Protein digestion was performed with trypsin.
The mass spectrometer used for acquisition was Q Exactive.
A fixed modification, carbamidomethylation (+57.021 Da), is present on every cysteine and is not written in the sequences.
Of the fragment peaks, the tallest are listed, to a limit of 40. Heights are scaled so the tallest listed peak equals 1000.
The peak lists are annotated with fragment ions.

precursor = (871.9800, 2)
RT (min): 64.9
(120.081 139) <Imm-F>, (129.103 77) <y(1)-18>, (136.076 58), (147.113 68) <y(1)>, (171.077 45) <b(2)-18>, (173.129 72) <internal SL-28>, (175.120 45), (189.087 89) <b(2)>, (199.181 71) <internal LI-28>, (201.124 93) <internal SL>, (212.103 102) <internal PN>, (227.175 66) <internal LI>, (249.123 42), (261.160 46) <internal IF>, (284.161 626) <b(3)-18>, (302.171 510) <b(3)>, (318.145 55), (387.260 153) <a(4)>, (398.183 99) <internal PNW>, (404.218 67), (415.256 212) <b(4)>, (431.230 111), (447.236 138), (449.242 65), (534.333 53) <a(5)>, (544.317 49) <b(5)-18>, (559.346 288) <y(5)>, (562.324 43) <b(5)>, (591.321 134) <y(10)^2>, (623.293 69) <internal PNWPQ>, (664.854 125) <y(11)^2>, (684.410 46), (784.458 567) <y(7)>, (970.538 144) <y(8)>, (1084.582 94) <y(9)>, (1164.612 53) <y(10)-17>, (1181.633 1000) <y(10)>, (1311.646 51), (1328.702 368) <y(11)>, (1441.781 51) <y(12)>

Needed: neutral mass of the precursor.
Neutral mass = 2 × (m/z − 1.00728) = 1741.945 Da.

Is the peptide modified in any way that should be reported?
None.

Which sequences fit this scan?
TSLIFPNWPQPTTIK 99%